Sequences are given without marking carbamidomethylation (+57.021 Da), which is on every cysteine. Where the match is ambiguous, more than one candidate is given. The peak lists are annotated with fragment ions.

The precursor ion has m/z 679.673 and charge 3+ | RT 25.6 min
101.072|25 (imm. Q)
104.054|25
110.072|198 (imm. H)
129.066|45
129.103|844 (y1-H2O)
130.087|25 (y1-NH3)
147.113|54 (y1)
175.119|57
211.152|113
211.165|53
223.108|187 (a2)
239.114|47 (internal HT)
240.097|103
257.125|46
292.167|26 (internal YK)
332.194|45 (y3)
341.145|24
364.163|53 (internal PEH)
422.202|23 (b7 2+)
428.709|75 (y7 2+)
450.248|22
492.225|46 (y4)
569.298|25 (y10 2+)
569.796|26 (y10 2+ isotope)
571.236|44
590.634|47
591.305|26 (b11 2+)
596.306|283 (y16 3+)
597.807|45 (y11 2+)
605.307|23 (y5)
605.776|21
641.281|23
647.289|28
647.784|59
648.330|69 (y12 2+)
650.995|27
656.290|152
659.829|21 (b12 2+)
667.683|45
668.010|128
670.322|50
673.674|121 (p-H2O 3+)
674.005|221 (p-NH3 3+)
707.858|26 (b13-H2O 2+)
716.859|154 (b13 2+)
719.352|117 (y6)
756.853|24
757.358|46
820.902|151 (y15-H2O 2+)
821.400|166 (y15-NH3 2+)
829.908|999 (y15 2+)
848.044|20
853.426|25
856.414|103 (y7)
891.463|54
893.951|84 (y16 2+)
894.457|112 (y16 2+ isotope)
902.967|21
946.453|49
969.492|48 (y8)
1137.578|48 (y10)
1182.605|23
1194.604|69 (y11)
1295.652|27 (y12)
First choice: SYKPEHTGPALHNLCGQK
Confidence: very high
Runners-up: nothing close
Elemental formula: C88H137N27O27S
Theoretical neutral mass: 2035.9898 Da
Taxon: Homo sapiens

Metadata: The sample material stems from Homo sapiens. Experimental condition: strain: U2OS; material: cells; method: Q Exactive HF. Digestion was done with trypsin. Fragmentation: HCD.